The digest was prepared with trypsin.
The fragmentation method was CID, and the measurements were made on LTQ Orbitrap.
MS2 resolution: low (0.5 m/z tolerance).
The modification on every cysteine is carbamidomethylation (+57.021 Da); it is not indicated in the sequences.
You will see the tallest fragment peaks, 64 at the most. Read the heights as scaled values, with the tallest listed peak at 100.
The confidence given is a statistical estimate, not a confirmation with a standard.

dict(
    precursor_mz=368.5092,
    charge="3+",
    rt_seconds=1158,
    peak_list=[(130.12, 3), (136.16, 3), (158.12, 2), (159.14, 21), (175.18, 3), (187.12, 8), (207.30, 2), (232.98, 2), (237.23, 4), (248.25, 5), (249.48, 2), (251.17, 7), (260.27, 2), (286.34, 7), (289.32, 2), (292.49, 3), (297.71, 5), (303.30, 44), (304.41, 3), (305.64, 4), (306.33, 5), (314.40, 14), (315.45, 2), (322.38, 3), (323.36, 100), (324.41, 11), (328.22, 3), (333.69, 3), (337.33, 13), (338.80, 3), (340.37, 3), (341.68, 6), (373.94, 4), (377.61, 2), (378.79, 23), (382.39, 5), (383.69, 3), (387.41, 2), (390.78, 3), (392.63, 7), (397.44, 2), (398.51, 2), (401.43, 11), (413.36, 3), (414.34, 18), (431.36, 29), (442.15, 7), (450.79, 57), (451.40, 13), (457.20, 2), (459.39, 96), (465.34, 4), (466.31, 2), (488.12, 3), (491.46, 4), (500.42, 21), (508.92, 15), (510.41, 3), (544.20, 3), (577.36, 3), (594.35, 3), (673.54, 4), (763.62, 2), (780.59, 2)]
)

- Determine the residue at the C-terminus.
  Arginine (R)

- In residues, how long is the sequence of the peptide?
  Number of residues: 9.

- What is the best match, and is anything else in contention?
  SVDELEQQR
Match probability: 0.90
Other candidates: -

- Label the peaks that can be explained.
  175.18 y1 +R, 303.30 y2 +Q, 459.39 y7^2, 508.92 y8^2 +V, 187.12 b2 +SV, 401.43 b7^2, 414.34 y3-NH3, 159.14 a2, 337.33 y5^2 or b6^2, 431.36 y3 or b4

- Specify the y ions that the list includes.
  y1, y2, y7 and y8.

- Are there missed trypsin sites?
  Zero missed sites.

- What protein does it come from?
  von Willebrand factor (VWF, P04275), residues 1442 to 1450.